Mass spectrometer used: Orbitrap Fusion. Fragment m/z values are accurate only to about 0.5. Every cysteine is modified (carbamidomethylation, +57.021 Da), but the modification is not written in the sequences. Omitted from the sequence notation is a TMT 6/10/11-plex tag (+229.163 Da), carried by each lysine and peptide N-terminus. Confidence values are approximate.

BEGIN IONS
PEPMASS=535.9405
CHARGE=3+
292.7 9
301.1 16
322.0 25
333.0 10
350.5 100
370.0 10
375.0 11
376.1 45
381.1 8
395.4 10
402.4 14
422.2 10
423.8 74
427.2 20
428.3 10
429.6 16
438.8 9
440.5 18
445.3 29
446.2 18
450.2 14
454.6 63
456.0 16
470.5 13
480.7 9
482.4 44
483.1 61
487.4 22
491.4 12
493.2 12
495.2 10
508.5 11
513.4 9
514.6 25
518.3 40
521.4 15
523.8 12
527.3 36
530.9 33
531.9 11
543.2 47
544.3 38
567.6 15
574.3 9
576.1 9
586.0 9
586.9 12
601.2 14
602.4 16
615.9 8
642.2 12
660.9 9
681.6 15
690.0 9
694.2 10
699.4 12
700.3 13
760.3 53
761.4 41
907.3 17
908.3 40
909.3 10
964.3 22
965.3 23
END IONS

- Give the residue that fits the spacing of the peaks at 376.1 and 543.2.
  The residue mass of serine (S) with phosphorylation is 167.0, which matches the gap of 167.1.

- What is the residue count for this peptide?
  Residues: 10.

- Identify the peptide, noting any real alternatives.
  GTADWFGVS(+79.97)K
Posterior probability: 99%

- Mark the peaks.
  376.1: y1; 423.8: y5++; 454.6: b6++; 483.1: b7++; 543.2: y2; 574.3: y7++ or b4; 615.9: b9++; 642.2: y3; 699.4: y4; 760.3: b5; 907.3: b6; 964.3: b7

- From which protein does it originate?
  Inactive rhomboid protein 1 (RHBDF1, Q96CC6), residues 84 to 93.